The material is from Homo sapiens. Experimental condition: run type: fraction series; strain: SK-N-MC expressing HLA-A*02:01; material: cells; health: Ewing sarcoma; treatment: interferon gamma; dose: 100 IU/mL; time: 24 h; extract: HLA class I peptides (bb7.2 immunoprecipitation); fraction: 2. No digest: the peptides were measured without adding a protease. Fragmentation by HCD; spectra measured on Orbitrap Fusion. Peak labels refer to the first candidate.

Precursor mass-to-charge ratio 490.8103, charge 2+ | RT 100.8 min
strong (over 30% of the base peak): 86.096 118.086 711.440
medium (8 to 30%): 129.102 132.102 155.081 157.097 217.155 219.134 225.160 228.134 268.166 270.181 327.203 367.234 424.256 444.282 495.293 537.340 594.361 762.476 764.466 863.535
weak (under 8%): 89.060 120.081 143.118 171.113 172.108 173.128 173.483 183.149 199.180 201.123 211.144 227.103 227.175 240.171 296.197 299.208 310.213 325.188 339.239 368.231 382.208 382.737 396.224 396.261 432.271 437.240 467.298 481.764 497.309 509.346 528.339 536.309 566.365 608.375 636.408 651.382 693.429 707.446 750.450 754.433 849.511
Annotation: 86.096 immonium L/I; 711.440 y8; 118.086 y1; 270.181 b3; 764.466 b9; 268.166 IPG internal; 155.081 PG internal; 495.293 PGIVGA internal; 537.340 b6; 863.535 b10; 129.102 a2; 157.097 b2; 444.282 y5; 367.234 b4; 217.155 y2; 228.134 VGA internal; 424.256 b5; 327.203 y4-18; 339.239 a4; 211.144 IP internal; 396.261 a5; 143.118 GI-28 internal; 693.429 b8; 636.408 b7; 509.346 a6; 310.213 VIP internal; 183.149 IP-28 internal; 171.113 GI internal
Putative IDs:
#1 GVIPGIVGAVV (confidence 99%)
Mods: none
Formula: C46H81N11O12
Monoisotopic mass: 979.6066 Da
Share of listed intensity explained: 73%
Cleavages seen: 9 of 10
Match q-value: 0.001
Precursor neutral mass: 979.606 Da
Likely co-fragmented peptide: LLPEPLVSI/2 at m/z 490.81, with 132.102 y1; 219.134 y2; 227.175 b2; 528.339 y5; 754.433 y7; 762.476 b7; 849.511 b8